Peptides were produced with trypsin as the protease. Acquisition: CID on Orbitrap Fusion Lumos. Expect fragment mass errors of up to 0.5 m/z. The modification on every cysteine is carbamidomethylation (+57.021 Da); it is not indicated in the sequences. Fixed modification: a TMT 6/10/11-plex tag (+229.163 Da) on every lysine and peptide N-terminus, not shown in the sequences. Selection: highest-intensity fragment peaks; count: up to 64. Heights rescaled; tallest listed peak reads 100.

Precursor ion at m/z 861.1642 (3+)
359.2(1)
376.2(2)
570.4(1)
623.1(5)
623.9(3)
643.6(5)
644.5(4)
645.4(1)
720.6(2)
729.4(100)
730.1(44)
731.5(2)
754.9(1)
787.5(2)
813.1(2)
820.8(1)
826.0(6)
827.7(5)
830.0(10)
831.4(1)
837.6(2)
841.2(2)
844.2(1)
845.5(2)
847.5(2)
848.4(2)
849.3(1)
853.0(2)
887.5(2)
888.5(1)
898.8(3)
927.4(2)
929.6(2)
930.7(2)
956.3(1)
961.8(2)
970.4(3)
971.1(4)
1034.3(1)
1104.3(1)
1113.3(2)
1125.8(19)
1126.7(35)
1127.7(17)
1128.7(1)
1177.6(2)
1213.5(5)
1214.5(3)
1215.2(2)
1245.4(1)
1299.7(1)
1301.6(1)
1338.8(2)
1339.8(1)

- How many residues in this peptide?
  20 residues long.

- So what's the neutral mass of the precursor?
  Taking the proton mass 1.00728 off the m/z and then multiplying by 3 gives 2580.471 Da.

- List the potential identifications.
  EGTGALEKPDPVAAGSPGLK, probability 98%

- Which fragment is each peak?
  643.6 = y4 | 787.5 = y6 | 1125.8 = y10 | 887.5 = b7 | 623.1 = b8 2+ | 729.4 = b10 2+ | 970.4 = b16 2+ | 888.5 = b7 isotope

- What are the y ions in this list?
  y4, y6 and y10.